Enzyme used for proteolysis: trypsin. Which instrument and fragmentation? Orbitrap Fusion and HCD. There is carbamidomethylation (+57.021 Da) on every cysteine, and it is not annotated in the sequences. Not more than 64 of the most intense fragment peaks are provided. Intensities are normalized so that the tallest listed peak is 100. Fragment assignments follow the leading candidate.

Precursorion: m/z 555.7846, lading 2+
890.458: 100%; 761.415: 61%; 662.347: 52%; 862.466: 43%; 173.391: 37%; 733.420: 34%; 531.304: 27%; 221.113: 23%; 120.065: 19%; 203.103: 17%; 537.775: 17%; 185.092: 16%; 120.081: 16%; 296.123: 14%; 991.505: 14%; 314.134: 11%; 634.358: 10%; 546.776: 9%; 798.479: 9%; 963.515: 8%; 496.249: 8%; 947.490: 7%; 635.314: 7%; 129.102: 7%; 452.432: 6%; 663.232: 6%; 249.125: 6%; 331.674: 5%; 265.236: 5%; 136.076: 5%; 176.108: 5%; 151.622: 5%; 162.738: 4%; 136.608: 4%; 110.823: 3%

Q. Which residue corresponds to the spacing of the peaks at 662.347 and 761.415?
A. Gap: 99.068 | Match: valine (V) | Residue mass: 99.068

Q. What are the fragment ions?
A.
120.065 y(1)
221.113 y(2)
531.304 b(4)
662.347 b(5)
331.674 b(5)++
761.415 b(6)
890.458 b(7)
991.505 b(8)
496.249 b(8)++
203.103 y(2)-H2O
733.420 a(6)
862.466 a(7)
963.515 a(8)
546.776 precursor-H2O++
120.081 immonium F

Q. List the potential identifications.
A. RLFNMVETT
Est. probability: 0.99

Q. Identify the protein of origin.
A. Phage tail sheath protein (FEAC_28460, A0A0D8FR14), residues 420 to 428.